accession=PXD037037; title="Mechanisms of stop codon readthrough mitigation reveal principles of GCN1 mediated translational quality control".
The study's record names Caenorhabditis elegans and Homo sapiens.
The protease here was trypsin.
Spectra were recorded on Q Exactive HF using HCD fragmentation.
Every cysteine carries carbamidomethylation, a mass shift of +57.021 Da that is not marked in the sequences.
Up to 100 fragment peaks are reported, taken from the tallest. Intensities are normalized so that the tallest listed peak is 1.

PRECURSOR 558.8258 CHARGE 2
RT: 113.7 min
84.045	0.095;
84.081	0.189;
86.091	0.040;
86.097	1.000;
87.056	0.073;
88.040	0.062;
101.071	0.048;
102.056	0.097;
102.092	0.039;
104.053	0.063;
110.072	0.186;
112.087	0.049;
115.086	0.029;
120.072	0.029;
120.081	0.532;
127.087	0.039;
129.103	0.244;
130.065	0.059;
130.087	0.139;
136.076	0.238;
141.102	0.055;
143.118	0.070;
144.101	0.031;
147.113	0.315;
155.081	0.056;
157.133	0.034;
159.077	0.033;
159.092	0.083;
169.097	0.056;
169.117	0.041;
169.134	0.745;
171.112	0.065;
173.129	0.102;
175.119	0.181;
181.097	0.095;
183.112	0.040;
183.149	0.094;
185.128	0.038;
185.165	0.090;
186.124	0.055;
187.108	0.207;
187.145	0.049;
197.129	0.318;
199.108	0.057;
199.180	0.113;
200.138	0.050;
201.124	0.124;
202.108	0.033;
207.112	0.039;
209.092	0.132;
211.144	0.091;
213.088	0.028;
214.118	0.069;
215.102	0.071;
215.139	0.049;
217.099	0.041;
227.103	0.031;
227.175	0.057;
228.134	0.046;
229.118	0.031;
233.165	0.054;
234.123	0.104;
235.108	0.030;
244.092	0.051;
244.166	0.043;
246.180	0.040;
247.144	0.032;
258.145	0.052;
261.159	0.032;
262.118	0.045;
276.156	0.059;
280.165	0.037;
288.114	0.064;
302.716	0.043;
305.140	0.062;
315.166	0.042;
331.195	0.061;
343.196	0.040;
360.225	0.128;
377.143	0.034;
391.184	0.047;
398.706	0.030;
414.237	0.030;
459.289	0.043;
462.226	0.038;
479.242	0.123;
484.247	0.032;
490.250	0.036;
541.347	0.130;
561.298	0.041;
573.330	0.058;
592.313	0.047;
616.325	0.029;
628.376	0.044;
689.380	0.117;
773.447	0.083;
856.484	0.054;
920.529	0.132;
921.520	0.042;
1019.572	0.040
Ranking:
- PVFSINVNVK	99%
Elemental formula: C52H85N13O14 | Intensity explained: 44% | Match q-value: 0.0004 | Protein match: L-dopachrome isomerase (mif-1, Q9U228) | Protein positions: 2-11 | Organism: Caenorhabditis elegans
Interpreted peaks: 84.08 imm K-NH3, 86.10 imm L/I, 87.06 imm N, 120.08 imm F, 129.10 y1-H2O, 130.09 y1-NH3, 147.11 y1, 169.13 a2, 197.13 b2, 246.18 y2, 315.17 internal SIN, 343.20 y3-NH3, 360.23 y3, 459.29 y4, 573.33 y5, 773.45 y7, 920.53 y8, 1019.57 y9
Likely interfering peptide: NFDLSPGVLR [z=2] - 175.12 y1, 262.12 b2, 377.14 b3, 541.35 y5, 628.38 y6, 856.48 y8